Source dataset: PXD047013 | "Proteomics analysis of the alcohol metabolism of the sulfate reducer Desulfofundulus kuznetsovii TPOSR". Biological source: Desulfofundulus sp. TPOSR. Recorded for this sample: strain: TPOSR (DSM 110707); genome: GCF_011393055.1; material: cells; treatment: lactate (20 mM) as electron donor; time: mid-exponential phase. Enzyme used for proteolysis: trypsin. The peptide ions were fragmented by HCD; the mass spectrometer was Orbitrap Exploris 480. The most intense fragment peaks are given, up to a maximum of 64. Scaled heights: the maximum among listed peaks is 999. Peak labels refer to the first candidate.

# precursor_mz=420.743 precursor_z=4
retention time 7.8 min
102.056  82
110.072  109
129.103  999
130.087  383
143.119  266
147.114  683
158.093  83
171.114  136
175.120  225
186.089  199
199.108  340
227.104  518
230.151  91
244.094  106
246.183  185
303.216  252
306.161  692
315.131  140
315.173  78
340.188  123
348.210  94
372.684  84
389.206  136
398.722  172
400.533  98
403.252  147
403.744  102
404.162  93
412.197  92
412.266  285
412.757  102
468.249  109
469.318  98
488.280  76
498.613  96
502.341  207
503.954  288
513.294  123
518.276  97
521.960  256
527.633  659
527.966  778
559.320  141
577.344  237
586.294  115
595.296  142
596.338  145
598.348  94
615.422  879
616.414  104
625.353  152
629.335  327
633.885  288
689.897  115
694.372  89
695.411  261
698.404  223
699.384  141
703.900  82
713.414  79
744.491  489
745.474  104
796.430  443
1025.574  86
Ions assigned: 147.114 [y(1)], 246.183 [y(2)], 699.384 [y(6)], 796.430 [y(7)], 398.722 [y(7)²⁺], 1025.574 [y(9)], 513.294 [y(9)²⁺], 577.344 [y(10)²⁺], 633.885 [y(11)²⁺], 698.404 [y(12)²⁺], 503.954 [y(13)³⁺], 527.633 [y(14)³⁺], 171.114 [b(2)], 129.103 [y(1)-H2O], 130.087 [y(1)-NH3], 689.897 [y(12)-NH3²⁺], 143.119 [a(2)], 315.131 [ANE internal], 102.056 [immonium E], 110.072 [immonium H], 527.966 [y(14)³⁺ isotope]
Rank 1: VANELKTKPTQHSVK
Confidence: near certain
Alternative assignments: none in contention
Formula: C73H126N22O23
Intensity explained: 45%
Backbone bonds with an ion: 10 of 14
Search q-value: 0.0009
Residues the ladder does not order: T7-K8, T10-S13